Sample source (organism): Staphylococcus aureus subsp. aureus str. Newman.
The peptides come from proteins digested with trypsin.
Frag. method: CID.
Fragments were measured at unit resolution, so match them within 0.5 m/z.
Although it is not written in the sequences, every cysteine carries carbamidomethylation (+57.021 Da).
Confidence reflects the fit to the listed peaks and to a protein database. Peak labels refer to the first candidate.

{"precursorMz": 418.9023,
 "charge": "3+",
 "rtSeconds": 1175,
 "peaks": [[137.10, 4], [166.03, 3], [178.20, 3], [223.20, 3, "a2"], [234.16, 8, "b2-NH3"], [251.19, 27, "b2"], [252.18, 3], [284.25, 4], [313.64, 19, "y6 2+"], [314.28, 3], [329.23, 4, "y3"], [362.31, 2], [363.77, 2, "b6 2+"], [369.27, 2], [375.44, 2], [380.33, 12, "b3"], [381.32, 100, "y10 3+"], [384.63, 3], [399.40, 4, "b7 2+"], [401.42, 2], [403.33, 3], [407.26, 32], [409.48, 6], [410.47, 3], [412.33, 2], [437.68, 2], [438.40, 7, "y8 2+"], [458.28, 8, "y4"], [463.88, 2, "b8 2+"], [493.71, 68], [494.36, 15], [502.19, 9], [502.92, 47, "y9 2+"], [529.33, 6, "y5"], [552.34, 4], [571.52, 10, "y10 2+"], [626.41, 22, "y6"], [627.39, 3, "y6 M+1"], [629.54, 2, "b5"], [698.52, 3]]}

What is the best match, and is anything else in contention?
LHELK[Label:13C(6)15N(2)]PAEGSR[Label:13C(6)15N(4)]
Match confidence: 99%
Could also be: none

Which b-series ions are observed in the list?
b2, b3, b5, b6, b7 and b8.

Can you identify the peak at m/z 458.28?
m/z 458.28 is y4: the last 4 residues (EGSR), charge 1+.